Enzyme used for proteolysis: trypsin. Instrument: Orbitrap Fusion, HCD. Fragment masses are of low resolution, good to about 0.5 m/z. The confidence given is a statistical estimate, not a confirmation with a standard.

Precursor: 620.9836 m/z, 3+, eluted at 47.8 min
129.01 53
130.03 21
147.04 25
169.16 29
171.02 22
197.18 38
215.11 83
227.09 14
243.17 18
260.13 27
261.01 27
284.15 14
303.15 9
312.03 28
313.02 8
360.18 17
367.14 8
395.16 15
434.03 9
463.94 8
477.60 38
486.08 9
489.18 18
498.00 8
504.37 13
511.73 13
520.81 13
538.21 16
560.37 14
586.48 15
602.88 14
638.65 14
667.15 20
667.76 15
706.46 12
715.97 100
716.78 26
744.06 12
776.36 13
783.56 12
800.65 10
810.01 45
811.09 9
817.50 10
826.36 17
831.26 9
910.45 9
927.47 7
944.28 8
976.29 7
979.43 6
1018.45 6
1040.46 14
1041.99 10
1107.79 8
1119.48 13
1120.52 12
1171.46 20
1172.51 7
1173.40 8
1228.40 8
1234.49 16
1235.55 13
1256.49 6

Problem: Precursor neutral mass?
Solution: 1859.929 Da, found by subtracting 1.00728 from the m/z and multiplying the difference by 3.

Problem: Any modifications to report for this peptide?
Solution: No modifications to list.

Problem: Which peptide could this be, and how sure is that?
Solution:
#1 EISTPVDTNDRELMLK	99%

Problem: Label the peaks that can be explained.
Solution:
y1-H2O: 129.01
y1: 147.04
a2: 215.11
b2: 243.17
y2: 260.13
b3-H2O: 312.03
y6(2+): 395.16
y12(3+): 477.60
y4: 504.37
y9(2+): 560.37
y11(2+): 667.15
y12(2+): 715.97
y14(2+): 810.01
y8: 1018.45
y9: 1119.48
b11: 1228.40
y10: 1234.49
y10+i: 1235.55

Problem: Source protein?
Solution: T-complex protein 1 subunit gamma (cct3, P50143), residues 138 to 153 (not unique: other genes encoding it, 2).

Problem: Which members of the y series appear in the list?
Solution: y1, y2, y4, y6, y8, y9, y10, y11, y12 and y14.

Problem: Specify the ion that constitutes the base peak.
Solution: m/z 715.97 is assigned as y12(2+), that is, the last 12 residues (PVDTNDRELMLK), charge 2+.

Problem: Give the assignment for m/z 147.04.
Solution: The peak at m/z 147.04 is y1: the last residue (K), charge 1+.